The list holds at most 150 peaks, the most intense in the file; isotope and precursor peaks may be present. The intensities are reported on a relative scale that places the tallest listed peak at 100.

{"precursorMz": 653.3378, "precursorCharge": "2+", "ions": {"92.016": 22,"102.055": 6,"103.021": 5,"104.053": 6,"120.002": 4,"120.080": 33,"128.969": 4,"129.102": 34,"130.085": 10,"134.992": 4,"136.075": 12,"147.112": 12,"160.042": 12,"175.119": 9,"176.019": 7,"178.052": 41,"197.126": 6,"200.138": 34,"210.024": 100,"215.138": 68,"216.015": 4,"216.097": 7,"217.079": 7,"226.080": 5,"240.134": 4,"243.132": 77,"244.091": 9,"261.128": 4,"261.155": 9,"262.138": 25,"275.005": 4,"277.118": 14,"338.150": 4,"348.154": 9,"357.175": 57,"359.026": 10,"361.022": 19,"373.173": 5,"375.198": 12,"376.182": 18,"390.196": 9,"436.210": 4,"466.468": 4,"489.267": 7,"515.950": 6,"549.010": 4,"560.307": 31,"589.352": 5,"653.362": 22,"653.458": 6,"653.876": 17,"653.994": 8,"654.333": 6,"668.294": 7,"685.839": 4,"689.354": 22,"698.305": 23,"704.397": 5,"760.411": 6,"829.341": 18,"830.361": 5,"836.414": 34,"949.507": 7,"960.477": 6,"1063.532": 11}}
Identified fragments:
m/z 147.112: y1
m/z 262.138: y2
m/z 376.182: y3
m/z 489.267: y4
m/z 560.307: y5
m/z 689.354: y6
m/z 836.414: y7
m/z 949.507: y8
m/z 1063.532: y9
m/z 243.132: b2
m/z 357.175: b3
m/z 129.102: y1-H2O
m/z 130.085: y1-NH3
m/z 215.138: a2
m/z 216.097: int(EN-CO)
m/z 226.080: int(EN-H2O)
m/z 244.091: int(EN)
m/z 277.118: int(FE)
m/z 348.154: int(FEA)
m/z 102.055: immonium E
m/z 120.080: immonium F
Possible peptides:
1. LENLFEALNN(deam)K	70%
2. LENLFEALN(deam)NK	25%
Observed mass: 1304.661 Da

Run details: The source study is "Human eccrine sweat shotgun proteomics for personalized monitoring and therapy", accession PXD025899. This one is from Homo sapiens. Recorded for this sample: material: eccrine sweat; clinical group: healthy. The protein sample was treated with trypsin for digestion. Run on Q Exactive Plus. The software merged each recognised isotope cluster into one peak at charge 1.